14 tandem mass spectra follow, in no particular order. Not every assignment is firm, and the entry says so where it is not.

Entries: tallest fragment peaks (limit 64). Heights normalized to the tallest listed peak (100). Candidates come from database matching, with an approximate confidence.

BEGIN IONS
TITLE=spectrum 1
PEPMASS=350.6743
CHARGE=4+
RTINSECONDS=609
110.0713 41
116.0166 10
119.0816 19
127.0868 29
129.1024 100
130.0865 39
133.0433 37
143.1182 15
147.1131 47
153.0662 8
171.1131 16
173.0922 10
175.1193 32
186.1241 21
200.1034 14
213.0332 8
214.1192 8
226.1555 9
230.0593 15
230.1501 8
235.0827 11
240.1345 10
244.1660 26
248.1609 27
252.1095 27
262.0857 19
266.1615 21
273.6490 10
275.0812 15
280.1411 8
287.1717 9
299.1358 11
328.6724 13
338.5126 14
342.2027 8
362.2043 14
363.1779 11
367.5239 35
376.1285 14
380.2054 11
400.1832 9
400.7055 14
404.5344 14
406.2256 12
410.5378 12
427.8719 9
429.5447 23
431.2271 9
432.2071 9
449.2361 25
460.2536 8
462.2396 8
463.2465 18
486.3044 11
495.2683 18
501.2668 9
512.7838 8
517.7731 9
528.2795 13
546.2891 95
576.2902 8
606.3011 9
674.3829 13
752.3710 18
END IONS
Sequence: TC(+57.02)NVNHKPSNTK, almost certain, 99%
Precursor error: +0.5 ppm
Share of listed intensity explained: 51%
Protein match: Immunoglobulin heavy constant gamma 3 (IGHG3, P01860)
Order not shown by the fragments: T1-C2
Annotation: 129.1024 = y1-H2O+, 546.2891 = y5+, 147.1131 = y1+, 110.0713 = imm(H), 130.0865 = y1-NH3+, 133.0433 = imm(C(cam)), 248.1609 = y2+, 449.2361 = y4+, 262.0857 = b2+, 463.2465 = y8++, 376.1285 = b3+, 362.2043 = y3+, 674.3829 = y6+, 528.2795 = y5-H2O+, 406.2256 = y7++, 299.1358 = PSN internal, 380.2054 = y10+++, 173.0922 = y3-NH3++, 273.6490 = y5++, 400.1832 = PSNT internal, 431.2271 = y4-H2O+, 432.2071 = y4-NH3+, 230.1501 = y2-H2O+, 512.7838 = y9++

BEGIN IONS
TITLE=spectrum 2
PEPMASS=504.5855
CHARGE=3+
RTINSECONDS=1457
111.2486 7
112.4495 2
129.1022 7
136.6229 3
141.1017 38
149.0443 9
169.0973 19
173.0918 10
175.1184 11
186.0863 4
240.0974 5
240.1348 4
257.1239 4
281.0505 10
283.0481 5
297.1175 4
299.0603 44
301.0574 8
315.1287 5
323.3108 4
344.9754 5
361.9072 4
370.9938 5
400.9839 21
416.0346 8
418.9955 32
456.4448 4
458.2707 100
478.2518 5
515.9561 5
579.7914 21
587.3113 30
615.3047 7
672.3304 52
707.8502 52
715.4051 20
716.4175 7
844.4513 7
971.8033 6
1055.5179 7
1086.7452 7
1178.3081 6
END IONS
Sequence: PAGGAGEQEKEPVSR, almost certain, 99%
Precursor error: -1.9 ppm
Share of listed intensity explained: 62%
Protein match: Putative uncharacterized protein CDRT15P3 (CDRT15P3, P0DPF6)
Order not shown by the fragments: G6-Q8, P12-S14
Annotation: 458.2707 = y4+, 707.8502 = y14++, 672.3304 = y13++, 141.1017 = a2+, 587.3113 = y5+, 579.7914 = y10++, 715.4051 = y6+, 169.0973 = b2+, 175.1184 = y1+, 844.4513 = y7+, 615.3047 = y11++, 478.2518 = y8-NH3++, 315.1287 = GEQ internal, 186.0863 = AGG internal, 257.1239 = AGGA internal, 297.1175 = GEQ-H2O internal

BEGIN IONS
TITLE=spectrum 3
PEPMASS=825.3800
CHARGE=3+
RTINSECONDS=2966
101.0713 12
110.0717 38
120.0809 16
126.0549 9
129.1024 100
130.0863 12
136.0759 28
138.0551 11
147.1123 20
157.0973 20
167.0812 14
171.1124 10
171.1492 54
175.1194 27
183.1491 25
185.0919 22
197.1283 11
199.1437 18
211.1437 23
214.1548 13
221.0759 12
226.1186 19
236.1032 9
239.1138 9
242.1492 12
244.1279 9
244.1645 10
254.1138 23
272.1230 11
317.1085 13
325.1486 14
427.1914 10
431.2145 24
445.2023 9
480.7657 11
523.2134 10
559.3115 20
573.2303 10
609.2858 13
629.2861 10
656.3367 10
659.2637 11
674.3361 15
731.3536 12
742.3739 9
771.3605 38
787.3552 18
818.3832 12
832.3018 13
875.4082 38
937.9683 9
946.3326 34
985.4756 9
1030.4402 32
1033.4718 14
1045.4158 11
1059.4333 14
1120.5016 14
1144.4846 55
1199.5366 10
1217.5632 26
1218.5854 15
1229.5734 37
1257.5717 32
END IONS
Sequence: VVGDREN(+0.98)GSDNLPSSAGSGDKPLSD, almost certain, 99%
Precursor error: -0.9 ppm
Share of listed intensity explained: 42%
Protein match: Tumor protein D54 (TPD52L2, O43399)
Order not shown by the fragments: G3-E6, G8-D10, S15-A16, P22-L23, S24-D25
Annotation: 1144.4846 = b11+, 171.1492 = a2+, 771.3605 = b7+, 875.4082 = y9+, 1229.5734 = a12+, 1257.5717 = b12+, 1030.4402 = b10+, 1217.5632 = y13+, 431.2145 = y4+, 559.3115 = y5+, 199.1437 = b2+, 674.3361 = y6+, 1120.5016 = y12+, 1033.4718 = y11+, 609.2858 = y13++, 317.1085 = SDN internal, 818.3832 = y8+, 731.3536 = y7+, 221.0759 = y2+, 272.1230 = VGD internal, 1199.5366 = y13-H2O+, 629.2861 = b12++, 656.3367 = b6+

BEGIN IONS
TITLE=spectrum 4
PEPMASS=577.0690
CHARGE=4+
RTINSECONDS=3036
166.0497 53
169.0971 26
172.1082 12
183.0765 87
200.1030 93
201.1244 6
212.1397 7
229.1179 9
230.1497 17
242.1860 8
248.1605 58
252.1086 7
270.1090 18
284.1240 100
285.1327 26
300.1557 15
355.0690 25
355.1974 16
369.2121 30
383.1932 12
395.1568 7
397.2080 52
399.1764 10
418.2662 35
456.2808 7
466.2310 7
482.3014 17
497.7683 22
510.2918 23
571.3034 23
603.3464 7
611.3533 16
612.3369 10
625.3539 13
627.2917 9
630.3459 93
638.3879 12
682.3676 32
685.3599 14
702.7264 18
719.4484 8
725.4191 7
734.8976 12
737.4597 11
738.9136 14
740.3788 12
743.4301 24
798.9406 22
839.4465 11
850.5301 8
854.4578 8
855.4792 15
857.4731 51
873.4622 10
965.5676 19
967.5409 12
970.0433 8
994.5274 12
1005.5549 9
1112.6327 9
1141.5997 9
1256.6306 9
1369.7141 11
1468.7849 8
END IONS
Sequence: AQPADLLKVLDFHNLPDGITK, almost certain, 99%
Precursor error: -0.4 ppm
Share of listed intensity explained: 72%
Protein match: Collagen alpha-1(V) chain (COL5A1, P20908)
Order not shown by the fragments: A1-Q2, P3-L6, P16-D17, G18-I19, T20-K21
Annotation: 284.1240 = PAD internal, 630.3459 = y6+, 200.1030 = b2+, 183.0765 = b2-NH3+, 248.1605 = y2+, 397.2080 = PADL internal, 857.4731 = y8+, 418.2662 = y4+, 169.0971 = PA internal, 285.1327 = FH internal, 743.4301 = y7+, 571.3034 = y10++, 510.2918 = PADLL internal, 497.7683 = y9++, 798.9406 = y14++, 702.7264 = y19+++, 270.1090 = PDG internal, 230.1497 = y2-H2O+, 855.4792 = y15++, 300.1557 = ADL internal, 685.3599 = y12++, 383.1932 = LPDG internal, 172.1082 = a2+, 734.8976 = y13++, 638.3879 = PADLLK internal, 994.5274 = y9+, 1369.7141 = y12+, 612.3369 = y6-H2O+, 399.1764 = FHN internal, 229.1179 = DL internal, 1256.6306 = y11+, 1141.5997 = y10+, 1468.7849 = y13+, 242.1860 = LK internal, 252.1086 = HN internal, 456.2808 = KVLD internal, 725.4191 = y7-H2O+, 201.1244 = y4-NH3++

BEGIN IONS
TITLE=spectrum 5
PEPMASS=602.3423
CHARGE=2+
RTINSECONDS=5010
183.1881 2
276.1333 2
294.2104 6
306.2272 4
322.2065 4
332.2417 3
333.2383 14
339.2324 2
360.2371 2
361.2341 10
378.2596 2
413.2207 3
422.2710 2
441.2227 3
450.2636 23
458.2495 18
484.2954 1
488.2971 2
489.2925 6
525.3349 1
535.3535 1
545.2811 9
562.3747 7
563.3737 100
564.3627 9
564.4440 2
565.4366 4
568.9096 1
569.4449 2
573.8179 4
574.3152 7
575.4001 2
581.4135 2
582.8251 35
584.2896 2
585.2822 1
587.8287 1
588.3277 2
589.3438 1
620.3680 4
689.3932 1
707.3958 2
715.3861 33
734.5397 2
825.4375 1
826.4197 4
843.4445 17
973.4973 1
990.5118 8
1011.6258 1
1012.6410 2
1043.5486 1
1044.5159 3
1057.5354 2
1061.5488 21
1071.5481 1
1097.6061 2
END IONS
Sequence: (+43.01)-VAFQQQRRK, about even, 60%; else another sequence or form, about even, 40%
Annotation: no assignments

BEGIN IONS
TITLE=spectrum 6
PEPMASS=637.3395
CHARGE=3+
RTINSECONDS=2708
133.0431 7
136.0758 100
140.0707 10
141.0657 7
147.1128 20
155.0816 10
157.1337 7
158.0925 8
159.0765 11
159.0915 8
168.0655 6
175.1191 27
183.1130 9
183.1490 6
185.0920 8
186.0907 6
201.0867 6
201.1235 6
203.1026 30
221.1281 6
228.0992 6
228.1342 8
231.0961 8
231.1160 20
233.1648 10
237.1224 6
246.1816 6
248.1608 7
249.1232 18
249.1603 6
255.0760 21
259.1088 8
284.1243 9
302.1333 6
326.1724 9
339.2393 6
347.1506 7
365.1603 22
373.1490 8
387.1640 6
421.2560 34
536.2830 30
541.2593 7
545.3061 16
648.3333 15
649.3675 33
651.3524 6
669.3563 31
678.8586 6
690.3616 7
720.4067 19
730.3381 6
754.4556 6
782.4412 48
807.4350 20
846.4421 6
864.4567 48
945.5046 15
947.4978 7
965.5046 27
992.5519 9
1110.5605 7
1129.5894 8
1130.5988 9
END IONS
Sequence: KPLDGSALYTGSALDFVR, almost certain, 99%
Precursor error: +1.1 ppm
Share of listed intensity explained: 58%
Protein match: Collagen alpha-3(VI) chain (COL6A3, P12111)
Order not shown by the fragments: K1-L3, D4-A7, F16-V17
Annotation: 136.0758 = imm(Y), 782.4412 = b8+, 864.4567 = y8+, 421.2560 = y3+, 649.3675 = y5+, 669.3563 = b7+, 536.2830 = y4+, 175.1191 = y1+, 965.5046 = y9+, 807.4350 = y7+, 720.4067 = y6+, 945.5046 = b9+, 648.3333 = y12-NH3++, 159.0765 = SA internal, 326.1724 = PLD internal, 158.0925 = y1-NH3+, 947.4978 = y9-H2O+, 541.2593 = PLDGSA internal, 141.0657 = SA-H2O internal, 1110.5605 = y10-H2O+, 846.4421 = y8-H2O+, 339.2393 = b3+, 678.8586 = b14-H2O++, 651.3524 = b7-H2O+

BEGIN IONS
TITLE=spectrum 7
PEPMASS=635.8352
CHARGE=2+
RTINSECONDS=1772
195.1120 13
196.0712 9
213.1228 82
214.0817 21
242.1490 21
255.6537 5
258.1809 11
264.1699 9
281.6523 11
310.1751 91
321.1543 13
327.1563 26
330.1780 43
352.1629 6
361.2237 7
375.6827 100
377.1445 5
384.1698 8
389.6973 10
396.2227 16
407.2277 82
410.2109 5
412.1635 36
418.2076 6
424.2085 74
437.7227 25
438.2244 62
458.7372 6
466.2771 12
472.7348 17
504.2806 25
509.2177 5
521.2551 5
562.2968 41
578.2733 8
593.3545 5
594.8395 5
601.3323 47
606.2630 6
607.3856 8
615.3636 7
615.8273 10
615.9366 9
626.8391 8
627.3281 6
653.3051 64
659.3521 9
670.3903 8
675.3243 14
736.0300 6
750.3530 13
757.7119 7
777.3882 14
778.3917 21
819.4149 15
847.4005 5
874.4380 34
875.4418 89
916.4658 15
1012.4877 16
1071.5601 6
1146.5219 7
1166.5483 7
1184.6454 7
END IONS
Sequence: (+42.01)-RRPMSPPPPPP, highly likely, 90%
Precursor error: -7.4 ppm
Share of listed intensity explained: 27%
Protein match: Neurogenic locus notch homolog protein 3 (NOTCH3, Q9UM47)
Order not shown by the fragments: R1-R2, P3-S5
Annotation: 310.1751 = y3+, 213.1228 = y2+, 407.2277 = y4+, 601.3323 = y6+, 504.2806 = y5+, 916.4658 = y9+, 195.1120 = y2-H2O+, 626.8391 = prec-H2O++, 627.3281 = prec-NH3++

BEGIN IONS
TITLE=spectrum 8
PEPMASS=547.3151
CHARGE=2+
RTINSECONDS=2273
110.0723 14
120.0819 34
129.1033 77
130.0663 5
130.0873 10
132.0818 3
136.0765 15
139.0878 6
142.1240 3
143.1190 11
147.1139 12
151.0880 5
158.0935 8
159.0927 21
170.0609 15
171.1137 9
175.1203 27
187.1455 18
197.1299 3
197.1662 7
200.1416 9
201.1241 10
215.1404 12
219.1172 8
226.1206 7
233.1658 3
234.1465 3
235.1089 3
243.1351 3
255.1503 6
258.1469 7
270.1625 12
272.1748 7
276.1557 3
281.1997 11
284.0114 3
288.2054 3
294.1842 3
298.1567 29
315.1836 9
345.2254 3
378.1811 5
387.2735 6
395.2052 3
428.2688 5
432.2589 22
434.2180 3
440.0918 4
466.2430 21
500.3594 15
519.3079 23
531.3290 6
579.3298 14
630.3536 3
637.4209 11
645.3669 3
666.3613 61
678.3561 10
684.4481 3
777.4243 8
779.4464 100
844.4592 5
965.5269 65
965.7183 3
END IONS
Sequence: KWLSIAYGR, almost certain, 99%
Precursor error: +7.0 ppm
Share of listed intensity explained: 46%
Protein match: Colipase-like protein 1 (CLPSL1, A2RUU4)
Order not shown by the fragments: Y7-G8
Annotation: 779.4464 = y7+, 965.5269 = y8+, 666.3613 = y6+, 298.1567 = b2-NH3+, 175.1203 = y1+, 466.2430 = y4+, 159.0927 = imm(W), 136.0765 = imm(Y), 579.3298 = y5+, 201.1241 = LS internal, 315.1836 = b2+, 158.0935 = y1-NH3+, 378.1811 = y3-NH3+, 428.2688 = b3+, 235.1089 = AY internal, 395.2052 = y3+

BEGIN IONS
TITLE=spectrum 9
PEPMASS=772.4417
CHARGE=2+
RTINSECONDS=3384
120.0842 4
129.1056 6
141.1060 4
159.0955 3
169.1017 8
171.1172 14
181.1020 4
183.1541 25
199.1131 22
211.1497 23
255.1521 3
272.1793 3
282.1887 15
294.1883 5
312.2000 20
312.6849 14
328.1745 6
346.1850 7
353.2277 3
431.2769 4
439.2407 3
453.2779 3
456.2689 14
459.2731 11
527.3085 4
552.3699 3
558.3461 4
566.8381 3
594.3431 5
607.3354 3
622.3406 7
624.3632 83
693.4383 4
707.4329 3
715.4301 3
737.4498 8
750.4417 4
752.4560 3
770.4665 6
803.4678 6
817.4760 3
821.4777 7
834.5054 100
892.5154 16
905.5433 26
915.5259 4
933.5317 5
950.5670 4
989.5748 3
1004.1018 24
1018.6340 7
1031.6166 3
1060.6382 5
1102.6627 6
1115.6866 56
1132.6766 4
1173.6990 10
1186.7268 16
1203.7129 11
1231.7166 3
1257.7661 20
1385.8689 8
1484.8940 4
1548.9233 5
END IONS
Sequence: (+43.01)-SRAAPLAPLPAPSPR, about even, 60%; else PIAHWHSLVEVKK, less likely, 10%; else another sequence or form, less likely, 30%
Annotation for the first candidate: 622.3406 = b6-NH3+, 707.4329 = y14++

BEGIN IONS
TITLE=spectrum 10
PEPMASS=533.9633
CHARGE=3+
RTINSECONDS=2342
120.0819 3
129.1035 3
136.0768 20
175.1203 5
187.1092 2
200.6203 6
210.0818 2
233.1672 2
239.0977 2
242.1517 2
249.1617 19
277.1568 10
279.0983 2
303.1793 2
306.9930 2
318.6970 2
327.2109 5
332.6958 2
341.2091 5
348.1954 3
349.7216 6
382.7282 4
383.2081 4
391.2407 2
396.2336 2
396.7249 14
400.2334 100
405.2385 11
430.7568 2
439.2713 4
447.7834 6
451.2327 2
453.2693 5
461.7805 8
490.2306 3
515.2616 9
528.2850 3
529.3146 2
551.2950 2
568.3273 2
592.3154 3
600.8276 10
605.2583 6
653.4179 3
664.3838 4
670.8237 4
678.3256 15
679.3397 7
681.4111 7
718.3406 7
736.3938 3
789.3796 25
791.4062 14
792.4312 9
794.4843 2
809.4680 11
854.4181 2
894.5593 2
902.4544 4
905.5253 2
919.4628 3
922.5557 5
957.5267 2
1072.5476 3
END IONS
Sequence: KDRPALQLYDPGAR, almost certain, 99%
Precursor error: +9.5 ppm
Share of listed intensity explained: 71%
Protein match: Regulator of nonsense transcripts 3A (UPF3A, Q9H1J1)
Order not shown by the fragments: D2-R3, P4-A5, G12-A13
Annotation: 400.2334 = b3+, 136.0768 = imm(Y), 249.1617 = LY-CO internal, 678.3256 = y6+, 396.7249 = b7-NH3++, 791.4062 = y7+, 809.4680 = b7+, 405.2385 = b7++, 600.8276 = b10++, 277.1568 = LY internal, 515.2616 = y5+, 461.7805 = b8++, 681.4111 = b6+, 200.6203 = b3++, 175.1203 = y1+, 453.2693 = b8-NH3++, 341.2091 = b6++, 922.5557 = b8+, 383.2081 = b3-NH3+, 664.3838 = b6-NH3+, 592.3154 = b10-NH3++, 736.3938 = y13++, 528.2850 = prec-NH3+++, 653.4179 = a6+, 919.4628 = y8+, 894.5593 = a8+, 279.0983 = YD internal, 303.1793 = y3+, 396.2336 = b7-H2O++, 551.2950 = b5-NH3+, 568.3273 = b5+, 905.5253 = b8-NH3+, 332.6958 = b6-NH3++, 242.1517 = LQ internal, 451.2327 = y8-H2O++

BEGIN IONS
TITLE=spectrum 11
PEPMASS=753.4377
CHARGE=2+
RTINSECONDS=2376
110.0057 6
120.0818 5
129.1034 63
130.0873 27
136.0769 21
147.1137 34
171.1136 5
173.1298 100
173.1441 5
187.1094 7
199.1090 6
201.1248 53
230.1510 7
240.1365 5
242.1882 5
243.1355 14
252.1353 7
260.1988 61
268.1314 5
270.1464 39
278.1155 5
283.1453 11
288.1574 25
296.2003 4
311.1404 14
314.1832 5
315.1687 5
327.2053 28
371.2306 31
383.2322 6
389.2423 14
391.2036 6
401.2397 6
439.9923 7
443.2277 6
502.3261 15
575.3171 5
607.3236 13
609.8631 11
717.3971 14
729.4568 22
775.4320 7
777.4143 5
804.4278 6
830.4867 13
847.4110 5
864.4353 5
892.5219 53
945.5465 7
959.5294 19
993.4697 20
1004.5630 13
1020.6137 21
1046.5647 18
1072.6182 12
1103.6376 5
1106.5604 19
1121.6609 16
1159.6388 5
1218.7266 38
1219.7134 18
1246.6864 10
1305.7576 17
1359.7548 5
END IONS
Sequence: SLSPTKYNLLELK, almost certain, 99%
Precursor error: +7.1 ppm
Share of listed intensity explained: 73%
Protein match: Colipase-like protein 1 (CLPSL1, A2RUU4)
Order not shown by the fragments: S1-L2, N8-L9
Annotation: 173.1298 = a2+, 129.1034 = y1-H2O+, 260.1988 = y2+, 201.1248 = b2+, 892.5219 = y7+, 270.1464 = b3-H2O+, 1218.7266 = y10+, 147.1137 = y1+, 371.2306 = y3-H2O+, 327.2053 = PTK internal, 130.0873 = y1-NH3+, 288.1574 = b3+, 729.4568 = y6+, 136.0769 = imm(Y), 1020.6137 = y8+, 1305.7576 = y11+, 1121.6609 = y9+, 502.3261 = y4+, 717.3971 = PTKYNL internal, 243.1355 = LE internal, 389.2423 = y3+, 609.8631 = y10++, 1246.6864 = b11+, 230.1510 = TK internal, 199.1090 = PT internal, 391.2036 = YNL internal, 242.1882 = y2-H2O+, 777.4143 = b7+, 278.1155 = YN internal, 171.1136 = PT-CO internal, 1359.7548 = b12+

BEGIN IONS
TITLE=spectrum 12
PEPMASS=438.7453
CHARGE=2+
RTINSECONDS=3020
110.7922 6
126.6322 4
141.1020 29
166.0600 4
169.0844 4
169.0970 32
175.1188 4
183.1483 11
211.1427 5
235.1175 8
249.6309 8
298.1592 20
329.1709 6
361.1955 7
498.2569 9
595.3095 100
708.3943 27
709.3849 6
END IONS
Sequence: APLPHWR, almost certain, 99%
Precursor error: -0.6 ppm
Share of listed intensity explained: 87%
Protein match: Putative uncharacterized protein CDRT15P3 (CDRT15P3, P0DPF6)
Order not shown by the fragments: A1-P2
Annotation: 595.3095 = y4+, 169.0970 = b2+, 141.1020 = a2+, 708.3943 = y5+, 298.1592 = y4++, 183.1483 = PL-CO internal, 498.2569 = y3+, 235.1175 = PH internal, 361.1955 = y2+, 211.1427 = PL internal, 175.1188 = y1+

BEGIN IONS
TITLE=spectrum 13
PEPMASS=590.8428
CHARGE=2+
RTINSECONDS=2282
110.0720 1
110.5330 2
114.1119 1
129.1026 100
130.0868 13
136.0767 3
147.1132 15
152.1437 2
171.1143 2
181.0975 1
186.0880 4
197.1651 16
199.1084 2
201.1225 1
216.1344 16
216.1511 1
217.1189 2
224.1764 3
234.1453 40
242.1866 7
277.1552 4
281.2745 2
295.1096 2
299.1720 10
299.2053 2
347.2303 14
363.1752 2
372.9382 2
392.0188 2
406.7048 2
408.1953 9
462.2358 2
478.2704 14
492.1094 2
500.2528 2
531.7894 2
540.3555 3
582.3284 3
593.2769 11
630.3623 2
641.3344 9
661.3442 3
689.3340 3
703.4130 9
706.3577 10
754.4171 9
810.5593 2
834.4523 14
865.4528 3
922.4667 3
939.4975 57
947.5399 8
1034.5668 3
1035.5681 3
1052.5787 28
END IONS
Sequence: KIGQLYMISK, almost certain, 99%
Precursor error: +2.1 ppm
Share of listed intensity explained: 85%
Protein match: Cytoplasmic phosphatidylinositol transfer protein 1 (PITPNC1, Q9UKF7)
Order not shown by the fragments: none
Annotation: 129.1026 = y1-H2O+, 939.4975 = y8+, 234.1453 = y2+, 1052.5787 = y9+, 216.1344 = y2-H2O+, 147.1132 = y1+, 834.4523 = b7+, 478.2704 = y4+, 347.2303 = y3+, 130.0868 = y1-NH3+, 299.1720 = IGQ internal, 754.4171 = y6+, 408.1953 = LYM internal, 641.3344 = y5+, 703.4130 = b6+, 947.5399 = b8+, 242.1866 = b2+, 277.1552 = LY internal, 186.0880 = GQ internal, 582.3284 = prec-NH3++, 224.1764 = b2-H2O+, 922.4667 = y8-NH3+, 1035.5681 = b9+ isotope, 540.3555 = b5+, 1034.5668 = b9+, 136.0767 = imm(Y), 865.4528 = y7-NH3+, 299.2053 = b3+, 295.1096 = YM internal, 462.2358 = GQLY internal, 217.1189 = y2-NH3+, 171.1143 = IG internal, 201.1225 = IS internal

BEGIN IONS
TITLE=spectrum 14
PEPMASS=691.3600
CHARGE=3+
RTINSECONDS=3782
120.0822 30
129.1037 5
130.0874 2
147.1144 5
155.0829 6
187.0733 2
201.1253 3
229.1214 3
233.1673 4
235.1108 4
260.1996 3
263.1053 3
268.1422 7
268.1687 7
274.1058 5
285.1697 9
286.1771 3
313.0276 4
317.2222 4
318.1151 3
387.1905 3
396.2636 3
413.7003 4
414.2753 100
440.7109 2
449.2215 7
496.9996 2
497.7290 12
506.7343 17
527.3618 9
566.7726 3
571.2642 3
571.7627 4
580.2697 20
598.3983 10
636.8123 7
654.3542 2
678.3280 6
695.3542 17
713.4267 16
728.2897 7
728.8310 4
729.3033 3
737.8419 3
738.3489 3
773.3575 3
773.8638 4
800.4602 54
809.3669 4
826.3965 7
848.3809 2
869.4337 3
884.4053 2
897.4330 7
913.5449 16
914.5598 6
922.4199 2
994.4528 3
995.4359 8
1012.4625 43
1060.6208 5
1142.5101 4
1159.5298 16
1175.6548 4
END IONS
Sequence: QRPPSEMADFLSDAIPGLK, almost certain, 99%
Precursor error: +8.4 ppm
Share of listed intensity explained: 91%
Protein match: TBC1 domain family member 15 (TBC1D15, Q8TC07)
Order not shown by the fragments: Q1-R2, P3-E6
Annotation: 414.2753 = y4+, 800.4602 = y8+, 1012.4625 = b9+, 120.0822 = imm(F), 580.2697 = b10++, 695.3542 = b6+, 506.7343 = b9++, 713.4267 = y7+, 1159.5298 = b10+, 913.5449 = y9+, 497.7290 = b9-H2O++, 598.3983 = y6+, 285.1697 = b2+, 527.3618 = y5+, 995.4359 = b9-NH3+, 268.1687 = IPG internal, 826.3965 = b7+, 897.4330 = b8+, 268.1422 = b2-NH3+, 636.8123 = b11++, 449.2215 = b8++, 678.3280 = b6-NH3+, 155.0829 = PG internal, 147.1144 = y1+, 1060.6208 = y10+, 274.1058 = SDA internal, 129.1037 = y1-H2O+, 571.7627 = b10-H2O++ isotope, 773.8638 = b14++ isotope, 1142.5101 = b10-NH3+, 317.2222 = y3+, 235.1108 = DF-CO internal, 728.8310 = b13-H2O++, 809.3669 = b7-NH3+, 413.7003 = b7++, 869.4337 = b16-H2O++, 260.1996 = y2+, 571.2642 = b10-H2O++, 318.1151 = MAD internal, 738.3489 = b13++ isotope, 387.1905 = LSDA internal, 201.1253 = LS internal, 773.3575 = b14++, 396.2636 = y4-H2O+, 994.4528 = b9-H2O+, 737.8419 = b13++, 263.1053 = DF internal, 187.0733 = AD internal, 130.0874 = y1-NH3+, 440.7109 = b8-NH3++

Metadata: Sample species: Homo sapiens. Fragmentation type: HCD.